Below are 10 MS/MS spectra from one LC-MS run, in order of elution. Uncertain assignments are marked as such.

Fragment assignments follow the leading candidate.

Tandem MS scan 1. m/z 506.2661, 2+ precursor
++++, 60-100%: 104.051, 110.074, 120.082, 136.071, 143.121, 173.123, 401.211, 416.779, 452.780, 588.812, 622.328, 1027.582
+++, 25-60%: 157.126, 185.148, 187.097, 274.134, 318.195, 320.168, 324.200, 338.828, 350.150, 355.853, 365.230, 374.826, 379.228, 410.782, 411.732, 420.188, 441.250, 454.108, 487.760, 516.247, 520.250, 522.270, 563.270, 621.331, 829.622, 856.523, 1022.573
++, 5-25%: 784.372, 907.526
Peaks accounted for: no ion series assigned
Peptide: no peptide assigned

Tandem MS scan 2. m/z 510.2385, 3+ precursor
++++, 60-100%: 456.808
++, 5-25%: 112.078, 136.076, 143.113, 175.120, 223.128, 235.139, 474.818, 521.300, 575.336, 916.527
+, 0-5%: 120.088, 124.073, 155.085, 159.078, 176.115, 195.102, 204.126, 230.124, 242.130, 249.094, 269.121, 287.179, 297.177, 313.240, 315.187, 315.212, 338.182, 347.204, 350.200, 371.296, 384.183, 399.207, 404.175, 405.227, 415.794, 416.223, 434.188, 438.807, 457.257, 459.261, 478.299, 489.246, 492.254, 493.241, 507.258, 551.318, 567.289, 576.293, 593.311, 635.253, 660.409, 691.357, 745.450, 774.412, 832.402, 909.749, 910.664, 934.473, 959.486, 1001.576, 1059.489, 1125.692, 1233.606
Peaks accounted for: no ion series assigned
Peptide: no reliable match

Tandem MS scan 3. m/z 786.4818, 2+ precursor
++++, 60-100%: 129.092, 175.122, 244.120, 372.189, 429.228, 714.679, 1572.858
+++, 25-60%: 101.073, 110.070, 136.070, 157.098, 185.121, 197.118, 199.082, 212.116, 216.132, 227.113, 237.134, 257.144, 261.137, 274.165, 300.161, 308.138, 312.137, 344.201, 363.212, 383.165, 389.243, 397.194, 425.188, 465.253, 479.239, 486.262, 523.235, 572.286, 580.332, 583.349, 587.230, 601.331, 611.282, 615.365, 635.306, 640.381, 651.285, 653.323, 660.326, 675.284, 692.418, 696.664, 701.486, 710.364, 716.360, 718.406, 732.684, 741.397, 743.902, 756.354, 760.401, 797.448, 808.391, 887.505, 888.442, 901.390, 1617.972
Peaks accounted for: no ion series assigned
Peptide: no reliable match

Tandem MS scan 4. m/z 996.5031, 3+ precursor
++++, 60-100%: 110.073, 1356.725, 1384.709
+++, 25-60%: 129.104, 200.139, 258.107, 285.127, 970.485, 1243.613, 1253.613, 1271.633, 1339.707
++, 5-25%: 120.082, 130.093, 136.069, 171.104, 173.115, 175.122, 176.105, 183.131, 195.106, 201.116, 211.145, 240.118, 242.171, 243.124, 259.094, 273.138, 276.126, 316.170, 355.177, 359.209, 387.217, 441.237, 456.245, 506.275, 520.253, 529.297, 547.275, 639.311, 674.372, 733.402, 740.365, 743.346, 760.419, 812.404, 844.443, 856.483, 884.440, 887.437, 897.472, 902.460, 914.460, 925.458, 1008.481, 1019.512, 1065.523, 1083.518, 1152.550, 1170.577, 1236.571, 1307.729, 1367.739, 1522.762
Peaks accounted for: 110.07 = Imm-H, 120.08 = Imm-F, 200.14 = a2, 258.11 = y2-H2O, 259.09 = y2-NH3, 970.49 = b18^2, 1019.51 = b19-NH3^2, 1065.52 = b10-H2O, 1152.55 = b11-H2O, 1170.58 = b11, 1253.61 = b12-H2O, 1271.63 = b12, 1384.71 = b13
Peptide: NIEAAREEGLSTIHFTGLDSLKESIQE
Confidence: low
Not ruled out: n/a

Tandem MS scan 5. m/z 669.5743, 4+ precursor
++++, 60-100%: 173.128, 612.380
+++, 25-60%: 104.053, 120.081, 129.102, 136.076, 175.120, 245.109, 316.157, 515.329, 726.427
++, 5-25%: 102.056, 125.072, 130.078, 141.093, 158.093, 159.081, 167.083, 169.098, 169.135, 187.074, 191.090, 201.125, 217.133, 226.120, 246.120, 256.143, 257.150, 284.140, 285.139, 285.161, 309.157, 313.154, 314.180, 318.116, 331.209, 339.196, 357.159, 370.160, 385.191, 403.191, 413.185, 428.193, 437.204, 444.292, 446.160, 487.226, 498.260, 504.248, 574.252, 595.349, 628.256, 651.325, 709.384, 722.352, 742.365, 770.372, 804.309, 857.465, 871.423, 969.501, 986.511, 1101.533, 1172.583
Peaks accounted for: 102.06 = Imm-E, 104.05 = Imm-M, 120.08 = Imm-F, 158.09 = y1-NH3, 169.10 = int(PA), 173.13 = a2, 175.12 = y1, 187.07 = int(DA), 201.13 = b2, 314.18 = y3-NH3, 331.21 = y3, 444.29 = y4, 515.33 = y5, 595.35 = y6-NH3, 612.38 = y6, 628.26 = b7-H2O, 722.35 = y14-H2O^2, 726.43 = y7, 857.47 = y8, 871.42 = b9, 969.50 = y9-NH3, 986.51 = y9, 1101.53 = y10, 1172.58 = y11
Peptide: SLDAGSDKPVPFASMADEMNPALGVR
Confidence: fairly high
Not ruled out: n/a
Species: Corynebacterium glutamicum | Order not shown by the fragments: S1-L2, D3-P9, V10-M15, G24-V25

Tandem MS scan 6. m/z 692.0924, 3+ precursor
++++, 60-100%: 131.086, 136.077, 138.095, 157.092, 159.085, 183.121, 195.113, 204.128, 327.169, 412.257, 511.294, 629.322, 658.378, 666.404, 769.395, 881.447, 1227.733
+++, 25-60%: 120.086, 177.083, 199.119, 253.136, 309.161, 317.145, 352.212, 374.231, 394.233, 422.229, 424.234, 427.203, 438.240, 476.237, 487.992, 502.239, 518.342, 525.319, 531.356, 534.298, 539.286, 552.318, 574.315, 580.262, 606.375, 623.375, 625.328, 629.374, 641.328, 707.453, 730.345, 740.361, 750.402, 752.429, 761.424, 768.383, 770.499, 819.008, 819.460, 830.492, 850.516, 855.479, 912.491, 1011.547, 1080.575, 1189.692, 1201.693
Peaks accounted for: no ion series assigned
Peptide: unassigned

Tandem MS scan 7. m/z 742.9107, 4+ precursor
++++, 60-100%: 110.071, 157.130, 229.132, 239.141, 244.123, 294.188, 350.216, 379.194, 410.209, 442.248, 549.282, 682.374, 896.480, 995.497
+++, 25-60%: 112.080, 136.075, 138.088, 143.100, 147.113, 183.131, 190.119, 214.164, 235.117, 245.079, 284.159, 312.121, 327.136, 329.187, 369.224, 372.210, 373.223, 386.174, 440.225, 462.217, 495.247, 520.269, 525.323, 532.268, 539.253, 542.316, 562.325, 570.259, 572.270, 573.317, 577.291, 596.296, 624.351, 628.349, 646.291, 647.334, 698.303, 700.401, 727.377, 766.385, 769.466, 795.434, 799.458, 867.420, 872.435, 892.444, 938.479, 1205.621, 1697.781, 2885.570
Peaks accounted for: 110.07 = Imm-H, 147.11 = y1, 350.22 = b3, 799.46 = y7, 867.42 = b8, 995.50 = b9, 1205.62 = b11
Peptide: VLHPGDTFQPIKDVELALVPVNGPWVK
Confidence: low
Not ruled out: n/a

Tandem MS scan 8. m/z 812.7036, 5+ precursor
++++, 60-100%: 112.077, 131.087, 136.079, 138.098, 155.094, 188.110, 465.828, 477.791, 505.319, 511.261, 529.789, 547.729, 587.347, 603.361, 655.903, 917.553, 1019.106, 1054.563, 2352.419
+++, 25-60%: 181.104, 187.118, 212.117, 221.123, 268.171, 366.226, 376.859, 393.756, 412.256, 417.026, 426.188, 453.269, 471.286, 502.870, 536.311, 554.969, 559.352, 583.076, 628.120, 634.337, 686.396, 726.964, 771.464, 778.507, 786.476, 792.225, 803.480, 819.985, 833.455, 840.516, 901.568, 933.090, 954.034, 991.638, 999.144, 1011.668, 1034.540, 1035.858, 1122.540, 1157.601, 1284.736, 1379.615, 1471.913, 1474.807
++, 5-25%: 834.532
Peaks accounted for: no ion series assigned
Peptide: no confident match

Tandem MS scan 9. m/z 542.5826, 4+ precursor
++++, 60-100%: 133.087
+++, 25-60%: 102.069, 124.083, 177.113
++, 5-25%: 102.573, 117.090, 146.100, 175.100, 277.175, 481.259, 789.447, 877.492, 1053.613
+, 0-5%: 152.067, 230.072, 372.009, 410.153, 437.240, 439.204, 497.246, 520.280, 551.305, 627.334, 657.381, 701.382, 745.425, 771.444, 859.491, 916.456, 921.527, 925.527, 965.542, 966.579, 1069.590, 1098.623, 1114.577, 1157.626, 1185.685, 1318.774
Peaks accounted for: no ion series assigned
Peptide: no confident match

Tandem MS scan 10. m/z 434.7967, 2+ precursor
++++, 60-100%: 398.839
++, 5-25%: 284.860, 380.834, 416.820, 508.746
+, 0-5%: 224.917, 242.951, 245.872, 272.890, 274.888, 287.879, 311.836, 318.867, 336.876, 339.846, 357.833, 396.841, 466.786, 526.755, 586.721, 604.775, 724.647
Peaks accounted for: no ion series assigned
Peptide: not identified

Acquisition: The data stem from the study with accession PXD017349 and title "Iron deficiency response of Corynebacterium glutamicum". Biological source: Corynebacterium glutamicum ATCC 13032. Cells disrupted by bead beating; soluble proteins digested in solution with trypsin; ultrafiltered through a 10 kDa filter; nanoLC-MS/MS shotgun (DDA) and SWATH-MS on a TripleTOF 6600. The sample: strain: ATCC 13032; genotype: wild type; material: cells; medium: glucose minimal medium; time: late exponential phase; treatment: regular iron; dose: 36 µM iron. Protein cleavage by trypsin. MS used: TripleTOF 6600.